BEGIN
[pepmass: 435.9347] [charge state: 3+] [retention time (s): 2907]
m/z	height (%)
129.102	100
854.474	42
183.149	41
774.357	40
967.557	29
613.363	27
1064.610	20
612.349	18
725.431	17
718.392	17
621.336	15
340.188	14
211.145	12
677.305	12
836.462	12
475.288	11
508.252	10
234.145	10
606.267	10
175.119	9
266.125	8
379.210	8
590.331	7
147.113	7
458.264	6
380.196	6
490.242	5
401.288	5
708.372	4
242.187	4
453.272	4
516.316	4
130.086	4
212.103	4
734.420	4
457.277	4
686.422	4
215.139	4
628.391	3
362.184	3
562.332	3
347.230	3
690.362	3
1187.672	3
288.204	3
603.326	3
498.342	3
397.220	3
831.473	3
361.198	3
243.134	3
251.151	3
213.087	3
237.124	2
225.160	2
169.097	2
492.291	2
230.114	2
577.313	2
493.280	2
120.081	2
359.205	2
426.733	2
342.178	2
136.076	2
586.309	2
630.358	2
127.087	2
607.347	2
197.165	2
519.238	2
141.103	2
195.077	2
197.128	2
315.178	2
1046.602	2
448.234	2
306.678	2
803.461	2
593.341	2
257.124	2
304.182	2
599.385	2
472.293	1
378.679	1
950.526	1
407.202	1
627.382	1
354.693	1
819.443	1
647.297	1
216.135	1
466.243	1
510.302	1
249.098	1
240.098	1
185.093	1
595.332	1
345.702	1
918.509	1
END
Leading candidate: LKPIEIHQLSK (99%)
Chemical formula: C60H104N16O16
Share of listed intensity explained: 54%
Source protein: PLAT domain-containing protein (g.17164, A0A1B6EYU3)
Position in protein: 878-888
Precursor neutral mass: 1304.782 Da
Order not fixed by the main ion series: L1-K2
Labelled peaks: 129.102 [y_1-H2O], 854.474 [y_7], 967.557 [y_8], 1064.610 [y_9], 612.349 [y_5], 725.431 [y_6], 718.392 [internal PIEIHQ], 340.188 [internal PIE], 836.462 [y_7-H2O], 475.288 [y_4], 508.252 [internal EIHQ], 234.145 [y_2], 379.210 [internal IHQ], 590.331 [internal PIEIH], 147.113 [y_1], 458.264 [y_4-NH3], 380.196 [internal EIH], 242.187 [b_2], 453.272 [internal PIEI], 130.086 [y_1-NH3], 457.277 [y_4-H2O], 362.184 [internal EIH-H2O], 347.230 [y_3], 225.160 [b_2-NH3], 492.291 [internal IHQL], 493.280 [internal IEIH], 1046.602 [y_9-H2O], 306.678 [y_5^2], 950.526 [y_8-NH3], 216.135 [y_2-H2O], 466.243 [internal HQLS]

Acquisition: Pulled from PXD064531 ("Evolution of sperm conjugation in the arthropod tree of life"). Spermatostyles microdissected from seminal vesicles, sperm removed, solubilised in Laemmli buffer, separated by SDS-PAGE into 4 slices, in-gel trypsin digestion; nanoLC C18 90 min gradient on Orbitrap Fusion Lumos, data-dependent top-20 CID MS/MS. Recorded for this sample: organism: Cuerna striata; material: spermatostyles (pooled from several males); extract: SDS-PAGE gel slice, in-gel tryptic digest; fraction: gel slice 2. Cleaved with trypsin. The experiment used Orbitrap Fusion Lumos as its mass spectrometer.